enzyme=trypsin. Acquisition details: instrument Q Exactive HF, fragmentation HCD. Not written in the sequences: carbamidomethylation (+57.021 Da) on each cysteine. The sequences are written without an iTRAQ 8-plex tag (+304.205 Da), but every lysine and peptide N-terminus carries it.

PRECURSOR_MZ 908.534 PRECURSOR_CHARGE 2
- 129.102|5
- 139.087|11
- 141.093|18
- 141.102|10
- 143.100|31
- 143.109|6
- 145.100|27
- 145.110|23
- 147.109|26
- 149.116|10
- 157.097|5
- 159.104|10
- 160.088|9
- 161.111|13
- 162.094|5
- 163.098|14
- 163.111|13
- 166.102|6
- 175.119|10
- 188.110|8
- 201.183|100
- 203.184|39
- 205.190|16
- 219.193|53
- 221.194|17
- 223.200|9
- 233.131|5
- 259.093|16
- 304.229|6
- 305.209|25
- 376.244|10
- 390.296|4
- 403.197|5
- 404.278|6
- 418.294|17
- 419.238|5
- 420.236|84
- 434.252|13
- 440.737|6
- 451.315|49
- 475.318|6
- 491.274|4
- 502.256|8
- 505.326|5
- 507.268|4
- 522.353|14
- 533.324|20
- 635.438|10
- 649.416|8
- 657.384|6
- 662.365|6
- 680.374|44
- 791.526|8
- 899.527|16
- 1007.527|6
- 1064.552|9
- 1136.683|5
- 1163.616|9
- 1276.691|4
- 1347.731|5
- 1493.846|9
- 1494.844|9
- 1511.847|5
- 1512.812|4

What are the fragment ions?
m/z 451.315: y1
m/z 522.353: y2
m/z 635.438: y3
m/z 791.526: y5
m/z 420.236: b1
m/z 533.324: b2
m/z 662.365: b3
m/z 1136.683: y8-H2O
m/z 1007.527: b6-H2O
m/z 1064.552: b7-H2O
m/z 1163.616: b8-H2O
m/z 1276.691: b9-H2O
m/z 1347.731: b10-H2O
m/z 505.326: a2
m/z 899.527: parent-H2O^2
m/z 305.209: whole tag

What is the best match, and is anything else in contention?
DIETYVGVLAK [0.99]

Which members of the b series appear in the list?
b1, b2 and b3.

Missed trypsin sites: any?
No, none.

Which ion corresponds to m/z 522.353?
Ion y2 is the peak at m/z 522.353: the last 2 residues (AK), charge 1+.